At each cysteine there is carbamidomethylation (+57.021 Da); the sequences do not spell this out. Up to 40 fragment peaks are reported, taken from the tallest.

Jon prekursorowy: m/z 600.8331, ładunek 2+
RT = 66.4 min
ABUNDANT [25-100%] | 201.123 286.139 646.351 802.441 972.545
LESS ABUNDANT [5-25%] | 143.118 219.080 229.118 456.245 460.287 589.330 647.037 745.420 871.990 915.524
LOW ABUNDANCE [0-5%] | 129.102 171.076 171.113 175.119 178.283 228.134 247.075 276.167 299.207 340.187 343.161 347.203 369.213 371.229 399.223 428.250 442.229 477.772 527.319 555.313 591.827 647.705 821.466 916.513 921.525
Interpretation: DLGLGVGELATR
Confidence: 99%
Formula: C51H89N15O18
Calculated monoisotopic mass: 1199.6510 Da
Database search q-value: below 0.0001
Protein match: Protocadherin beta-5 (PCDHB5, Q9Y5E4)
Measured neutral mass: 1199.652 Da
Order not shown by the fragments: D1-L2
Fragment assignments: 143.12 [int(LG-CO)], 171.11 [int(LG)], 175.12 [y1], 201.12 [a2], 228.13 [int(GLG)], 229.12 [b2], 276.17 [y2], 286.14 [b3], 343.16 [int(GVGE)], 347.20 [y3], 371.23 [a4], 399.22 [b4], 428.25 [a5], 456.25 [b5], 460.29 [y4], 477.77 [y10-H2O(2+)], 527.32 [a6], 555.31 [b6], 589.33 [y5], 591.83 [precursor-H2O(2+)], 646.35 [y6], 745.42 [y7], 802.44 [y8], 915.52 [y9], 972.55 [y10]

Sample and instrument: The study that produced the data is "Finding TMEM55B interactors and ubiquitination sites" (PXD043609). Source species: Homo sapiens. Recorded for this sample: strain: U2OS; material: cells; genotype: overexpression of TMEM55B-GFP; extract: GFP immunoprecipitation, gel bands. Digestion of the proteins employed trypsin. Instrument and fragmentation method: Orbitrap Fusion Lumos, HCD.